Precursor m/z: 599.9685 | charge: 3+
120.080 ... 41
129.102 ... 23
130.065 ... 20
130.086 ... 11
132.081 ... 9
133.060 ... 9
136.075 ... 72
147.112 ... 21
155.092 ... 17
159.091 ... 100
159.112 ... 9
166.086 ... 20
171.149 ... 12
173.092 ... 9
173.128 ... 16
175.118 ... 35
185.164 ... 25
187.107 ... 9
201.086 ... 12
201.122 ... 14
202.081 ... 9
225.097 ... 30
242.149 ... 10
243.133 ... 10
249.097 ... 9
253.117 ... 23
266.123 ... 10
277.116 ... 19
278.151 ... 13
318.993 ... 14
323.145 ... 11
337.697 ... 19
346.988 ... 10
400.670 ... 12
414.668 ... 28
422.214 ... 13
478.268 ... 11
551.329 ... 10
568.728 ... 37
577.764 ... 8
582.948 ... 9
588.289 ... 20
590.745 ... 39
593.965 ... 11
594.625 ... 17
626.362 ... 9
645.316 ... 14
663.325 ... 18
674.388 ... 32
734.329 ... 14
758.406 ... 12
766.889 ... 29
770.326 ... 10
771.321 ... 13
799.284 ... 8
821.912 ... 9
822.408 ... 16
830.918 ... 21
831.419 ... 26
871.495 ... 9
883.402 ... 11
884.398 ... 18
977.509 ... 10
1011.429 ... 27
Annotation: 175.118 (y1) | 249.097 (b2-NH3) | 266.123 (b2) | 323.145 (b3) | 414.668 (b7++) | 577.764 (b10++) | 593.965 (precursor-H2O+++) | 626.362 (y5-H2O) | 758.406 (y6) | 766.889 (y13++) | 821.912 (y14-H2O++) | 822.408 (y14-NH3++) | 830.918 (y14++) | 831.419 (y14++ M+1) | 871.495 (y7)
Leading candidate: HQGLPQEVLNENLLR and a potassium ion in place of a proton (+37.956 Da), position not fixed by the fragments - probable, 90%
Protein match: Alpha-S1-casein (CSN1S1, P02662) | Protein's organism: Bos taurus

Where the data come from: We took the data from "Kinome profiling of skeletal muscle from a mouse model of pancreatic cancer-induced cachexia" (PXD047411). This sample is of Mus musculus origin. Experimental condition: strain: C57BL/6J; material: quadriceps muscle; extract: multiplexed kinase inhibitor bead enrichment. Peptides were generated by digestion with trypsin. The mass spectrometer used was Q Exactive HF, with HCD as the fragmentation method.